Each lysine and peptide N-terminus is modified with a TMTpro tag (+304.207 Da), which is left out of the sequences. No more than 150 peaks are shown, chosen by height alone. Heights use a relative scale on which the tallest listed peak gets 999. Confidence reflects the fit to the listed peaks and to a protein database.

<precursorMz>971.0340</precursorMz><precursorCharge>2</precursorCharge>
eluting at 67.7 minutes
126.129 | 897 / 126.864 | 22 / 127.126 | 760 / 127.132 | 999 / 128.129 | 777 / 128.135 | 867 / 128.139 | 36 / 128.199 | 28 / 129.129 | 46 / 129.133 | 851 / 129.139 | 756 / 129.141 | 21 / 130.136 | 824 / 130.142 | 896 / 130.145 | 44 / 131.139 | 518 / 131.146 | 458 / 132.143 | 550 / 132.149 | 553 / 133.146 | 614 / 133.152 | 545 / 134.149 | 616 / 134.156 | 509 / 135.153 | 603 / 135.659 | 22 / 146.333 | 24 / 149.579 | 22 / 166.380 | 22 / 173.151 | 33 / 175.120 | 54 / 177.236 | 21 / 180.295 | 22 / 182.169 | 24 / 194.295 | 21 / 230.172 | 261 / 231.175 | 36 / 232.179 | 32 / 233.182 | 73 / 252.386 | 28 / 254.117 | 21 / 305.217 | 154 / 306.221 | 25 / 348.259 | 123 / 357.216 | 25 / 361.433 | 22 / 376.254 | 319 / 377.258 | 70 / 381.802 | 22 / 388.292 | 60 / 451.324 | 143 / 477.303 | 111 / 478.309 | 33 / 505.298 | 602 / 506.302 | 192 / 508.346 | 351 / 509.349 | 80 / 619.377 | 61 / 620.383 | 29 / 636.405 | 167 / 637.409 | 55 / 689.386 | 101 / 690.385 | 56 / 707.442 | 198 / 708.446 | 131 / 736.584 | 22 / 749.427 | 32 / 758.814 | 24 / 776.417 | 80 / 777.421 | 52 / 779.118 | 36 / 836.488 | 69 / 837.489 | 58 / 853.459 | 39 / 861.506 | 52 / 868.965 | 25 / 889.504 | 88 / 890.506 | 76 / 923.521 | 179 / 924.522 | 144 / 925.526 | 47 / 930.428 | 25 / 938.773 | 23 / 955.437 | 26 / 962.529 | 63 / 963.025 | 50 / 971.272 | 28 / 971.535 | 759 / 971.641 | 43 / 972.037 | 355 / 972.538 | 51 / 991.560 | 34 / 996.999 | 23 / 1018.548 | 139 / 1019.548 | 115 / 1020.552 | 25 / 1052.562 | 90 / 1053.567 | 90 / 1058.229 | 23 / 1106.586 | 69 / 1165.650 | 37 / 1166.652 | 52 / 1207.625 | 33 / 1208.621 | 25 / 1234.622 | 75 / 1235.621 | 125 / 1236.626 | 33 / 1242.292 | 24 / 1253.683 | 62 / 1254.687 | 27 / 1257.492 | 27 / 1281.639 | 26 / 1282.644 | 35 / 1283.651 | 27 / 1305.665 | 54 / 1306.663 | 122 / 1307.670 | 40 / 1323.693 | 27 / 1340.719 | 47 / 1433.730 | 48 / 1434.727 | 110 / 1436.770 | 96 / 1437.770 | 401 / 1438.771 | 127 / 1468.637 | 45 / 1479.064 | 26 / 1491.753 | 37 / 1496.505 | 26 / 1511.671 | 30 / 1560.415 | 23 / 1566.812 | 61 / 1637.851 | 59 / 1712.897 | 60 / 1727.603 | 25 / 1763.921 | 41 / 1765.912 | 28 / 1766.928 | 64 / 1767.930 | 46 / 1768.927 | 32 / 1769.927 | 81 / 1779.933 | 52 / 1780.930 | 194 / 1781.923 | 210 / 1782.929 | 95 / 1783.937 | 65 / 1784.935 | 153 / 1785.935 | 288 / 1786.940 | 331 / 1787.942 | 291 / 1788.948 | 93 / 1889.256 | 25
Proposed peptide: AEPSSLESEAQGK
P(correct): 0.99
Runners-up: none in contention
Mods: only the fixed ones
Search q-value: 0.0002
Species: Mus musculus
Measured neutral mass: 1940.053 Da
Marked peaks: [(126.13, "reporter ion"), (127.13, "reporter ion"), (127.13, "reporter ion"), (128.13, "reporter ion"), (128.14, "reporter ion"), (128.14, "reporter ion"), (129.13, "reporter ion"), (129.13, "reporter ion"), (129.14, "reporter ion"), (129.14, "reporter ion"), (130.14, "reporter ion"), (130.14, "reporter ion"), (130.15, "reporter ion"), (131.14, "reporter ion"), (131.15, "reporter ion"), (132.14, "reporter ion"), (132.15, "reporter ion"), (133.15, "reporter ion"), (133.15, "reporter ion"), (134.15, "reporter ion"), (134.16, "reporter ion"), (135.15, "reporter ion"), (305.22, "intact tag"), (306.22, "intact tag isotope"), (348.26, "a1"), (376.25, "b1"), (377.26, "b1 isotope"), (451.32, "y1"), (477.30, "a2"), (478.31, "a2 isotope"), (505.30, "b2"), (506.30, "b2 isotope"), (508.35, "y2"), (509.35, "y2 isotope"), (619.38, "y3-NH3"), (620.38, "y3-NH3 isotope"), (636.41, "y3"), (637.41, "y3 isotope"), (689.39, "b4"), (690.39, "b4 isotope"), (707.44, "y4"), (708.45, "y4 isotope"), (776.42, "b5"), (777.42, "b5 isotope"), (836.49, "y5"), (837.49, "y5 isotope"), (861.51, "a6"), (889.50, "b6"), (890.51, "b6 isotope"), (923.52, "y6"), (924.52, "y6 isotope"), (925.53, "y6 2nd isotope"), (962.53, "prec-NH3(2+)"), (963.03, "prec-NH3(2+) isotope"), (1018.55, "b7"), (1019.55, "b7 isotope"), (1020.55, "b7 2nd isotope"), (1052.56, "y7"), (1053.57, "y7 isotope"), (1165.65, "y8"), (1166.65, "y8 isotope"), (1234.62, "b9"), (1305.67, "b10"), (1433.73, "b11"), (1436.77, "y11")]

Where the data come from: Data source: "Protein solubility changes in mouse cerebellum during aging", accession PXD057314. The sample was sourced from Mus musculus. Sample conditions: run type: fraction series; material: cerebellum; fraction: 42. Cleaved with trypsin. Peptides were fragmented with HCD and the spectra were recorded on Orbitrap Exploris 480.